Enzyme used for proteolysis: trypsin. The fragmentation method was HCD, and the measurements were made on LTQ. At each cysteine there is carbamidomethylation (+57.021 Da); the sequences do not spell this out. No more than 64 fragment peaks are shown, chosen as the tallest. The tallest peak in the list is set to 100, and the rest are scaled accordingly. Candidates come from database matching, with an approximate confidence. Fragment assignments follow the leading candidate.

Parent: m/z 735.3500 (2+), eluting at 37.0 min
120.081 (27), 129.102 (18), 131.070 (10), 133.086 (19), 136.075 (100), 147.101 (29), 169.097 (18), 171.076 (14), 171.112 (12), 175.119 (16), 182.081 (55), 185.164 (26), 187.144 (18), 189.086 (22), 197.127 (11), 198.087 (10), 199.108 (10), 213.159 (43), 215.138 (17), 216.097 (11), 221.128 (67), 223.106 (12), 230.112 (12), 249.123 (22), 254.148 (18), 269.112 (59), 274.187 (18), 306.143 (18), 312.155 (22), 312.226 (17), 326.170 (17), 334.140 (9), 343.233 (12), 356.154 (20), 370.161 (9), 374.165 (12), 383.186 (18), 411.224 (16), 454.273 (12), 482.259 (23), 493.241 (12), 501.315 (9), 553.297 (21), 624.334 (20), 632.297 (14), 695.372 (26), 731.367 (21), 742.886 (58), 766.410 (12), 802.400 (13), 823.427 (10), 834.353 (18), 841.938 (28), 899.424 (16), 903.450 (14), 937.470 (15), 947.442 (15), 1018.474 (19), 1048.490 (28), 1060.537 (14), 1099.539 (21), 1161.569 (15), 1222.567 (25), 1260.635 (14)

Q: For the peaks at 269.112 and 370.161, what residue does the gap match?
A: Between the peaks lies a gap of 101.049, matching threonine (T), for which the residue mass is 101.048.

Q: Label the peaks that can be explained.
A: 182.08: y1 +Y, 269.11: y2 +S, 370.16: y3 +T, 169.10: b2 +AP, 383.19: b4 +VD, 482.26: b5 +V, 553.30: b6 +A, 624.33: b7 +A, 695.37: b8 +A, 766.41: b9 +A, 823.43: b10 +G, 937.47: b11 +N, 312.16: internal PVD, 411.22: internal PVDV, 136.08: Imm-Y

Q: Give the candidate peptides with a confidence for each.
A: APVDVAAAAGNYTSY
Confidence: high, 99%

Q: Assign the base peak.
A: The signal at m/z 136.075 corresponds to Imm-Y, namely the immonium ion of tyrosine.

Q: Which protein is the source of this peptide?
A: (thale cress) hypothetical protein (At1g27090, A0A178W3A8), residues 248 to 262 (shared; other genes: 1).